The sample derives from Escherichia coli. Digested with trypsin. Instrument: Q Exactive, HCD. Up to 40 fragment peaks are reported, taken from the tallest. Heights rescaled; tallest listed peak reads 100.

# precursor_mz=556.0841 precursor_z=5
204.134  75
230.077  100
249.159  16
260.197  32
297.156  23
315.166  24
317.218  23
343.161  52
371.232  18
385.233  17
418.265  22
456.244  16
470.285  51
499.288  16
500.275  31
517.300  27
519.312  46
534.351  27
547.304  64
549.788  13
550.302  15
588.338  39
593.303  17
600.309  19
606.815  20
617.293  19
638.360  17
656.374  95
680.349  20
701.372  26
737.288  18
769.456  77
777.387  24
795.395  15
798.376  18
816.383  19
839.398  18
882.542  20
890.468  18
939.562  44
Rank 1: (+57.02)-KHNLPHNSLNFVFHGGSGSTAQEIK [25%]; KH(+57.02)NLPHNSLNFVFHGGSGSTAQEIK [5%]
Measured neutral mass: 2775.384 Da
Peak assignments (best match): y2 = 260.197 | y4 = 517.300 | y5 = 588.338 | b4 = 550.302 | b9^2+ = 549.788 | b10^2+ = 606.815 | b11^2+ = 680.349 | y3-18 = 371.232 | y4-18 = 499.288 | y4-17 = 500.275